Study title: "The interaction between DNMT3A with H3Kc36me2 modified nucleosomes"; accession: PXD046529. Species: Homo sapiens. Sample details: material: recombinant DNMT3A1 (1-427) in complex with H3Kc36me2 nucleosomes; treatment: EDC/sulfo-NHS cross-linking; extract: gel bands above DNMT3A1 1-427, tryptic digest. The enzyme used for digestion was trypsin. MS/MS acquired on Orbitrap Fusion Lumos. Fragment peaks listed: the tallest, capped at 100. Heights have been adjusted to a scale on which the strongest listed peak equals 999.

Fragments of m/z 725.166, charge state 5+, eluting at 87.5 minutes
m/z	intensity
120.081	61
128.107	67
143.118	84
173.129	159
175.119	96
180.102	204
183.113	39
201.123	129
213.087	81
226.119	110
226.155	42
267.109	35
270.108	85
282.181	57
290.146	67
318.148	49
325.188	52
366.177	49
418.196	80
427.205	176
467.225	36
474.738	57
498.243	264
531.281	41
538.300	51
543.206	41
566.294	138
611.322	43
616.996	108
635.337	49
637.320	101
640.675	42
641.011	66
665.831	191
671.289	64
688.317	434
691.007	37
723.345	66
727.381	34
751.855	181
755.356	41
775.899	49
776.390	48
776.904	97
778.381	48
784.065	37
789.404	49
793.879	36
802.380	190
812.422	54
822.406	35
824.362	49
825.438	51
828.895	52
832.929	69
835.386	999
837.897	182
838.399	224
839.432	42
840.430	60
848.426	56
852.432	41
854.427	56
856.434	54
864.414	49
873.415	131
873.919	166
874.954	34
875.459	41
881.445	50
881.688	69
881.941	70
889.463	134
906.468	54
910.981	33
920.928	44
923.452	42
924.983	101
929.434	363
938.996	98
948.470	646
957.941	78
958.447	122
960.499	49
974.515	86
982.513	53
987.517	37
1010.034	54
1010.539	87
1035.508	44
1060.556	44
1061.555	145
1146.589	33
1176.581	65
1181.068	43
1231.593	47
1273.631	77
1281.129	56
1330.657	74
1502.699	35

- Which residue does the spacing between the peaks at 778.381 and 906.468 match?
  The spacing of 128.087 matches lysine (K), whose residue mass is 128.095.

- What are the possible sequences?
    VTVEHPDKLEEKFPQVAATGDGPDIIFW(+3.99)AHDR (90%)

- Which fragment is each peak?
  {"120.08": "imm F", "173.13": "a2", "175.12": "y1", "183.11": "b2-H2O", "201.12": "b2", "213.09": "internal PD", "226.12": "internal PQ", "267.11": "internal EH", "270.11": "internal DGP", "282.18": "b3-H2O", "290.15": "y2", "325.19": "internal PQV", "366.18": "internal VEH", "418.20": "y6++", "427.21": "y3", "467.23": "internal TVEH", "474.74": "y7++", "498.24": "y4", "531.28": "y8++", "538.30": "a5", "566.29": "b5", "637.32": "y10++", "665.83": "y11++", "671.29": "y5-NH3", "688.32": "y5", "723.35": "y12++", "751.86": "y13++", "776.90": "b13++", "778.38": "b7", "802.38": "y14++", "825.44": "b14++", "828.90": "y15-H2O++", "835.39": "y6", "837.90": "y15++", "838.40": "y15++ isotope", "854.43": "b24+++", "864.41": "y16-H2O++", "873.42": "y16++", "873.92": "y16++ isotope", "889.46": "b15++", "906.47": "b8", "939.00": "b16++", "948.47": "y7", "974.52": "b17++", "1010.03": "b18++", "1010.54": "b18++ isotope", "1035.51": "y19++", "1060.56": "b19++", "1061.56": "y8", "1146.59": "b21++", "1176.58": "y9", "1273.63": "y10", "1281.13": "b24++", "1330.66": "y11", "1502.70": "y13"}

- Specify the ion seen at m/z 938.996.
  At m/z 938.996 the ion is b16++, which denotes the first 16 residues (VTVEHPDKLEEKFPQV), charge 2+.

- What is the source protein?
  Maltose/maltodextrin-binding periplasmic protein (malE, P0AEX9, Escherichia coli), residues 61 to 92.